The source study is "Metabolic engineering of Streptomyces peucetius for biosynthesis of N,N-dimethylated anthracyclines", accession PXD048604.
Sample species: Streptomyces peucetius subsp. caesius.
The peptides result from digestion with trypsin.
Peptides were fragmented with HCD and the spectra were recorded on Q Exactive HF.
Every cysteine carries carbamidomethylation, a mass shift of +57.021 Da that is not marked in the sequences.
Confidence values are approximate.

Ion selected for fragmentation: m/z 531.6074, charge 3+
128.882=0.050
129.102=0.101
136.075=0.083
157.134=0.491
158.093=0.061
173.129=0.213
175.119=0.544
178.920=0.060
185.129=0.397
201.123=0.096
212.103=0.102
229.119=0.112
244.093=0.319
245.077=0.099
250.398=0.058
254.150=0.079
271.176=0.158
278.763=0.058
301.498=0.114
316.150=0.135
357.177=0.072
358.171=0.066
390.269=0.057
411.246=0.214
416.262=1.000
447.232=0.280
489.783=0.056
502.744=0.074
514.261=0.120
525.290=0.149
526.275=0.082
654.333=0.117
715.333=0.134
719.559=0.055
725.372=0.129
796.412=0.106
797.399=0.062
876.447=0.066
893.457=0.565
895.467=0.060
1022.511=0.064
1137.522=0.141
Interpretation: LAASLDEPAAENHVR [0.99]
Formula: C67H109N21O24; Theoretical neutral mass: 1591.7954 Da; Precursor mass error: +3.1 ppm; Share of listed intensity explained: 63%; Bonds covered: 10 of 14; Order not fixed by the main ion series: L1-A2, A3-L5, H13-V14
Peak annotations:
mz,ion
157.134,a2
158.093,y1-NH3
173.129,internal SL-CO
175.119,y1
185.129,b2
201.123,internal SL
229.119,internal LD
244.093,internal EN
245.077,internal DE
316.150,internal SLD
411.246,y3
447.232,y8^2
502.744,y9-H2O^2
525.290,y4
654.333,y5
725.372,y6
796.412,y7
797.399,b8
876.447,y8-NH3
893.457,y8
1022.511,y9
1137.522,y10